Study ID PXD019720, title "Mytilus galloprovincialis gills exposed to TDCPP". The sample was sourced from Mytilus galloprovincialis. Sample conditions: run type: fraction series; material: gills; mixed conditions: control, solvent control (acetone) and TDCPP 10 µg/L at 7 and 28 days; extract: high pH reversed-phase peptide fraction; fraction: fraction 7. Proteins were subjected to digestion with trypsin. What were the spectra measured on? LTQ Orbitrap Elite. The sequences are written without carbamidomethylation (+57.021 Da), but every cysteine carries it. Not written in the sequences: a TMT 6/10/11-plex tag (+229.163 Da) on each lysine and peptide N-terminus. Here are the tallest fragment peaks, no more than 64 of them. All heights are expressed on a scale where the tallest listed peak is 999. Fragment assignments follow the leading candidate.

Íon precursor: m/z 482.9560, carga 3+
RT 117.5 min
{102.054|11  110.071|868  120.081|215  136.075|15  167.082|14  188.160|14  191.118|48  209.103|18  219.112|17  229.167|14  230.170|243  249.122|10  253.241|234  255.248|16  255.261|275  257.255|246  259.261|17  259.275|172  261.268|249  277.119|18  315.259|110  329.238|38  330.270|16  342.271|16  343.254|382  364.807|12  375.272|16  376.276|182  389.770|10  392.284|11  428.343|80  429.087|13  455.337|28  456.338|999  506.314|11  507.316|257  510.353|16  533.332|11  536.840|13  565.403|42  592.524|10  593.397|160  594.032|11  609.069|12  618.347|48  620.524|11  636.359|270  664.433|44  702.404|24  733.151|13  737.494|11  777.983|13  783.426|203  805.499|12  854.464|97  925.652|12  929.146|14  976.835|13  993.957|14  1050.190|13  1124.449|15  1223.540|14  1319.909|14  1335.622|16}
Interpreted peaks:
immonium E	102.054
immonium H	110.071
immonium F	120.081
internal AF-CO	191.118
internal HA	209.103
internal AF	219.112
cleaved tag	230.170
internal FE-CO	249.122
internal FE	277.119
a1	315.259
b1	343.254
y1	376.276
a2	428.343
b2	456.338
y2	507.316
a3	565.403
b3	593.397
y3-H2O	618.347
y3	636.359
b4	664.433
y4	783.426
y5	854.464
Putative IDs:
1) IIHAFEMK | 0.99
Modified residues: only the fixed ones; Elemental formula: C62[13C]8H113N13[15N]2O15S; Precursor error: -0.6 ppm; Bonds covered: 7 of 7; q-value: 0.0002; Observed mass: 1445.846 Da; Residues the ladder does not order: none